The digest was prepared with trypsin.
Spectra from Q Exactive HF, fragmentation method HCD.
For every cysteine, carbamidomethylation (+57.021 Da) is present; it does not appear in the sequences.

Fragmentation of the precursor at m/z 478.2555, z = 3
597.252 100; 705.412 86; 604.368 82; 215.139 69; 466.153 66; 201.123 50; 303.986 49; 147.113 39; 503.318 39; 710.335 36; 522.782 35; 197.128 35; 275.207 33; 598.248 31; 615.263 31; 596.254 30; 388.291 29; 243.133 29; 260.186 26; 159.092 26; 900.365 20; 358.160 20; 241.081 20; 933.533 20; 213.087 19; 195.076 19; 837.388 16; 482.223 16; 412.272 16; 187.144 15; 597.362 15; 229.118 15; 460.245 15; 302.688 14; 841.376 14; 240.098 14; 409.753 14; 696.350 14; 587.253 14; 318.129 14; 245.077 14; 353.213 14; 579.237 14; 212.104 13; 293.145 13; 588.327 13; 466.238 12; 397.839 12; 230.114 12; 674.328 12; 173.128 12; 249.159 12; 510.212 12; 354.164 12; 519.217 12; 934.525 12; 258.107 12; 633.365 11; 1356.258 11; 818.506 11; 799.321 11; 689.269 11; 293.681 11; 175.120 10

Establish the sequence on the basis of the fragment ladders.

For the precursor at m/z 478.2555 in charge state 3+, the neutral mass is 1431.745 Da.

In the y series, reading runs from the C-terminus and begins at water plus a proton (19.018):
y1 147.113: +128.095 = K
y2 275.207: +128.094 = K
y3 388.291: +113.084 = L/I
y4 503.318: +115.027 = D
y5 604.368: +101.050 = T
y6 705.412: +101.044 = T
y7 818.506: +113.094 = L/I
y8 933.533: +115.027 = D
The whole peptide (MH+) lies 499.22 above the last y ion, matching an unassigned stretch

Here is the b series, read from the N-terminus and starting from a proton (1.007):
b2 258.107: +257.100 = maybe A + W, or C(+57.02) + P, or E + Q; order not shown
b ion 615.263: +357.156 = an unassigned stretch

b 258.107 plus y 933.533 differs from the neutral mass plus two protons by 242.12 = maybe E + L/I, or K + N, or N + Q; order not shown

Together the steps give <gap 257.100><gap 242.12>DLTTDLKK, with each open stretch written as its mass. L is written for L/I.

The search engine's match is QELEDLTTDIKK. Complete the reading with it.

257.100 = QE (calculated 257.101)
242.12 = LE (calculated 242.127)
Whole peptide: calculated 1431.746 Da, measured 1431.745.

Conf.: 99%
Fragment matches:
| m/z | ion |
|---|---|
| 147.11 | y1 |
| 187.14 | LT-CO internal |
| 197.13 | LT-H2O internal |
| 201.12 | DL-CO internal |
| 215.14 | LT internal |
| 229.12 | DL internal |
| 230.11 | a2 |
| 240.10 | b2-H2O |
| 241.08 | b2-NH3 |
| 243.13 | EL internal |
| 245.08 | ED internal |
| 258.11 | b2 |
| 275.21 | y2 |
| 293.68 | y5-H2O++ |
| 302.69 | y5++ |
| 318.13 | TTD internal |
| 353.21 | y6++ |
| 354.16 | b3-NH3 |
| 358.16 | LED internal |
| 388.29 | y3 |
| 409.75 | y7++ |
| 482.22 | b4-H2O |
| 503.32 | y4 |
| 522.78 | y9-H2O++ |
| 588.33 | y10++ |
| 597.25 | b5-H2O |
| 604.37 | y5 |
| 615.26 | b5 |
| 705.41 | y6 |
| 710.34 | b6-H2O |
| 818.51 | y7 |
| 933.53 | y8 |